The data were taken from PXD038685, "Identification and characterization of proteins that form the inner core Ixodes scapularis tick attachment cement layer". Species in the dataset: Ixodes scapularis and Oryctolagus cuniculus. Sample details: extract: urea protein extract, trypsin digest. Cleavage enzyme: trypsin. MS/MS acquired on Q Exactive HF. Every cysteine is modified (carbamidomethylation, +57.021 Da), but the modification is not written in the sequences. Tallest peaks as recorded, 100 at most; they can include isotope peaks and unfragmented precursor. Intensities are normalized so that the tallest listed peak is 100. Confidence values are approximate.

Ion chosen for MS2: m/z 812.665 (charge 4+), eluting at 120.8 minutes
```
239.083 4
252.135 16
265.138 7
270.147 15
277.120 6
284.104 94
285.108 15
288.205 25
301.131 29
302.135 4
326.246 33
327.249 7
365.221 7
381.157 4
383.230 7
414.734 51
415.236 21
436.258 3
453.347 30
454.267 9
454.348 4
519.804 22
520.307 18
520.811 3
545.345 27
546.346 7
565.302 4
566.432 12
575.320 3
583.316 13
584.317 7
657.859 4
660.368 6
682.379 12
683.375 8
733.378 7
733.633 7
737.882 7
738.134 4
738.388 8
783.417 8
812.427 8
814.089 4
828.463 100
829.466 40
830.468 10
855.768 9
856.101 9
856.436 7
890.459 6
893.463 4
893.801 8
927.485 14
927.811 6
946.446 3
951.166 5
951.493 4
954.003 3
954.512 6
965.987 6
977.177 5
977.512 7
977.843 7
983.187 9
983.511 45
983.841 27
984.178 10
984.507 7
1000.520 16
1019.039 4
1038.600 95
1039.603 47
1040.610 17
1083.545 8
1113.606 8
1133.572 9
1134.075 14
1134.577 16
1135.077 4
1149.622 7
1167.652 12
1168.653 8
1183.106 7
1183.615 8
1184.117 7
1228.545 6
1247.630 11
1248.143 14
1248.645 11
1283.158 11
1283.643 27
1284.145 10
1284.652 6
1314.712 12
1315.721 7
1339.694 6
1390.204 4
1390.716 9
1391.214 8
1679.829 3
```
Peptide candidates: {"WNPATLAEVTEEKVDSYFEPLPADKELR": "secure, 99%"}
Formula: C147H223N35O48
Matched intensity: 68%
Bonds covered: 17 of 27
Protein match: 3-hydroxyisobutyryl-CoA hydrolase, mitochondrial (IscW_ISCW010016, B7Q288)
Protein positions: 358-385
Protein's organism: Ixodes scapularis
Identified fragments:
* 252.135 = int. PAT-H2O
* 270.147 = int. PAT
* 277.120 = int. FE
* 284.104 = b2-NH3
* 285.108 = b2-NH3 13C
* 288.205 = y2
* 301.131 = b2
* 302.135 = int. VDS
* 381.157 = b3-NH3
* 383.230 = int. PATL
* 414.734 = y7++
* 415.236 = y7++ 13C
* 454.267 = int. PATLA
* 519.804 = y9++
* 520.307 = y9++ 13C
* 520.811 = y9++ 13C2
* 545.345 = y4
* 546.346 = y4 13C
* 575.320 = y10-H2O++
* 583.316 = int. PATLAE
* 584.317 = int. PATLAE 13C
* 657.859 = y11++
* 660.368 = y5
* 828.463 = y7
* 829.466 = y7 13C
* 830.468 = y7 13C2
* 855.768 = y22+++
* 856.101 = y22+++ 13C
* 856.436 = y22+++ 13C2
* 893.463 = y23+++
* 893.801 = y23+++ 13C
* 954.003 = y16++
* 954.512 = y16++ 13C
* 983.187 = y26+++
* 1038.600 = y9
* 1039.603 = y9 13C
* 1040.610 = y9 13C2
* 1083.545 = b10
* 1133.572 = y19++
* 1134.075 = y19++ 13C
* 1134.577 = y19++ 13C2
* 1135.077 = y19++ 13C3
* 1149.622 = y10-H2O
* 1167.652 = y10
* 1168.653 = y10 13C
* 1183.106 = y20++
* 1183.615 = y20++ 13C
* 1184.117 = y20++ 13C2
* 1247.630 = y21++
* 1283.158 = y22++
* 1314.712 = y11
* 1315.721 = y11 13C
* 1339.694 = y23++
* 1390.204 = y24++
* 1390.716 = y24++ 13C
* 1391.214 = y24++ 13C2
* 1679.829 = y14